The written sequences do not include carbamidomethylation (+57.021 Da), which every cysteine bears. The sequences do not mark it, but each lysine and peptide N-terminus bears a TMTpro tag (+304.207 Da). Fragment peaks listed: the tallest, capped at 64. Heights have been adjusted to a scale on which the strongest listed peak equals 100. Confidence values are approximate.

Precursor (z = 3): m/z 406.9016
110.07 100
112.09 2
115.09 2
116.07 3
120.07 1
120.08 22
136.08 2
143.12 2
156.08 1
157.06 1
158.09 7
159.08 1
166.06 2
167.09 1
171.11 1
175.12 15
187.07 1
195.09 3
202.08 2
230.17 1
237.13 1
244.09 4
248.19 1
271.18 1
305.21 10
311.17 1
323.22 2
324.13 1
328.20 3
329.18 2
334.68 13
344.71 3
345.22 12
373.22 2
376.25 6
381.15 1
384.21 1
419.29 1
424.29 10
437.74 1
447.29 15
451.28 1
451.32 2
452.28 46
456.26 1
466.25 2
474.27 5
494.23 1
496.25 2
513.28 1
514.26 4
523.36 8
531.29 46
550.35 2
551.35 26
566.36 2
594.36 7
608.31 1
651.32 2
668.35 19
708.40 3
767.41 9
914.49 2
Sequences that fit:
- FVHGEGLR (99%)
Intensity explained: 85% | Bond coverage: 7 of 7 | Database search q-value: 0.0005
Peak identities: 110.07 is immonium H, 112.09 is immonium R-NH3, 120.08 is immonium F, 143.12 is internal GL-CO, 158.09 is y1-NH3, 159.08 is internal GE-CO, 167.09 is internal HG-CO, 171.11 is internal GL, 175.12 is y1, 187.07 is internal GE, 195.09 is internal HG, 237.13 is internal VH, 244.09 is internal GEG, 271.18 is y2-NH3, 305.21 is cleaved tag, 324.13 is internal HGE, 328.20 is y3-NH3, 334.68 is y6^2, 344.71 is b3^2, 345.22 is y3, 373.22 is b4^2, 381.15 is internal HGEG, 384.21 is y7^2, 424.29 is a1, 437.74 is b5^2, 452.28 is b1, 456.26 is y4-H2O, 466.25 is b6^2, 474.27 is y4, 513.28 is y5-H2O, 514.26 is y5-NH3, 523.36 is a2, 531.29 is y5, 551.35 is b2, 651.32 is y6-NH3, 668.35 is y6, 767.41 is y7

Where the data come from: Organism: Homo sapiens. Protease used: trypsin. Spectra from Orbitrap Exploris 480, fragmentation method HCD.